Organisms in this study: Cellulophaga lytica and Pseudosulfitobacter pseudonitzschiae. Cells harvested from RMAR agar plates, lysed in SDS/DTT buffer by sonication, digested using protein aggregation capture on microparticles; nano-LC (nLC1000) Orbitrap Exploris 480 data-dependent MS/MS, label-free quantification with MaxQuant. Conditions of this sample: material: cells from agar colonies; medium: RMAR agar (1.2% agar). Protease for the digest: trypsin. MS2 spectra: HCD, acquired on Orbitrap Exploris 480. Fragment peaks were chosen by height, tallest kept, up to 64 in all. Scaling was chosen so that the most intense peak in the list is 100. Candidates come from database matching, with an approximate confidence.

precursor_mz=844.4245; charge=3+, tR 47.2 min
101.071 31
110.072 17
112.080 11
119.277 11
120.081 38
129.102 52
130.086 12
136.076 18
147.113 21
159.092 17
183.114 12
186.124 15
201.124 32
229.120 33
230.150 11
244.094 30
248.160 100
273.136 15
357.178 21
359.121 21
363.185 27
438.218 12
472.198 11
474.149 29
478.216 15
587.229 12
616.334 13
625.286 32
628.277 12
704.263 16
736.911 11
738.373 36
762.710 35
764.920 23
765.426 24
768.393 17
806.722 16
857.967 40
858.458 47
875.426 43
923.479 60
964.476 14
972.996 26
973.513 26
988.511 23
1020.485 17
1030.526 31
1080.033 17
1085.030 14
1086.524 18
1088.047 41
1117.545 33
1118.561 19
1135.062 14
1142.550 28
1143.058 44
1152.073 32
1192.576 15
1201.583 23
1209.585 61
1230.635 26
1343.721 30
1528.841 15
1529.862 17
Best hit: IDQDDVMWGKLLELHLFDDTK
ID confidence: near certain
Modified residues: none
Chemical formula: C114H175N27O36S
Theoretical neutral mass: 2530.2414 Da
Share of listed intensity explained: 74%
Backbone bonds with an ion: 19 of 20
Species: Cellulophaga lytica
Fragment annotation: 101.071 immonium Q | 110.072 immonium H | 120.081 immonium F | 129.102 y1-H2O | 130.086 y1-NH3 | 147.113 y1 | 159.092 immonium W | 186.124 int GK | 201.124 a2 | 229.120 b2 | 230.150 y2-H2O | 244.094 int DQ | 248.160 y2 | 357.178 b3 | 359.121 int DQD | 363.185 y3 | 438.218 y7 2+ | 472.198 b4 | 474.149 int DQDD | 478.216 y4 | 587.229 b5 | 625.286 y5 | 738.373 y6 | 764.920 y13 2+ | 765.426 y13 2+ 13C | 806.722 y20 3+ | 857.967 y14 2+ | 875.426 y7 | 923.479 y15 2+ | 988.511 y8 | 1030.526 y17 2+ | 1085.030 b18 2+ | 1088.047 y18 2+ | 1117.545 y9 | 1142.550 b19 2+ | 1143.058 y19-H2O 2+ | 1152.073 y19 2+ | 1209.585 y20 2+ | 1230.635 y10 | 1343.721 y11 | 1528.841 y13